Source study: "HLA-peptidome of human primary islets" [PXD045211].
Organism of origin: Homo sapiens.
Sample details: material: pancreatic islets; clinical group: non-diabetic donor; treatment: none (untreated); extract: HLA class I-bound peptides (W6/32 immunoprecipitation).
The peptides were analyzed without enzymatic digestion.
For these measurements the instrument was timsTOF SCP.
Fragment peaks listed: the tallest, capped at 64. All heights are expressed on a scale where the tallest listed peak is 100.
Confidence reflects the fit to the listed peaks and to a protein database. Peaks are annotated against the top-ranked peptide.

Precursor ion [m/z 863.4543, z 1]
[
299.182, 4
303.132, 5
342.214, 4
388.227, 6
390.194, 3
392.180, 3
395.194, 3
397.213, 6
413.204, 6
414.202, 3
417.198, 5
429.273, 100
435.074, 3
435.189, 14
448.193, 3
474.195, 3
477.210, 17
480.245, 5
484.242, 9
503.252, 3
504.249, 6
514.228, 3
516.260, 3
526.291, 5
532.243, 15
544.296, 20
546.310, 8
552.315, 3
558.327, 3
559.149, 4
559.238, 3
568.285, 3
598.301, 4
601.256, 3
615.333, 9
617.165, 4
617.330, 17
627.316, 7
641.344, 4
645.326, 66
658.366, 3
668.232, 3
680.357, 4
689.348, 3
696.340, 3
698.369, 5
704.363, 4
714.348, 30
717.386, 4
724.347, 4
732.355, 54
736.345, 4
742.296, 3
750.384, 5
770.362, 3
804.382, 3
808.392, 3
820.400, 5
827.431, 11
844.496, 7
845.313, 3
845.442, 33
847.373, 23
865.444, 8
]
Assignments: 429.273 -> y4; 544.296 -> y5 +D; 615.333 -> y6 +A; 435.189 -> b4; 532.243 -> b5 +P; 645.326 -> b6 +L; 732.355 -> b7 +S; 526.291 -> y5-H2O; 698.369 -> y7-H2O; 514.228 -> b5-H2O; 627.316 -> b6-H2O; 714.348 -> b7-H2O; 504.249 -> a5; 617.330 -> a6; 704.363 -> a7; 845.442 -> precursor-H2O; 397.213 -> int ADPL; 413.204 -> int DPLS; 414.202 -> int DPLS isotope
Interpretation: FTADPLSL
Conf.: very high, 99%
Chemical formula: C40H62N8O13; Monoisotopic mass: 862.4436 Da; Matched intensity: 65%; Bonds covered: 6 of 7; From protein: Arf-GAP with Rho-GAP domain, ANK repeat and PH domain-containing protein 1 (ARAP1, Q96P48); Protein's organism: Homo sapiens; Neutral mass: 862.447 Da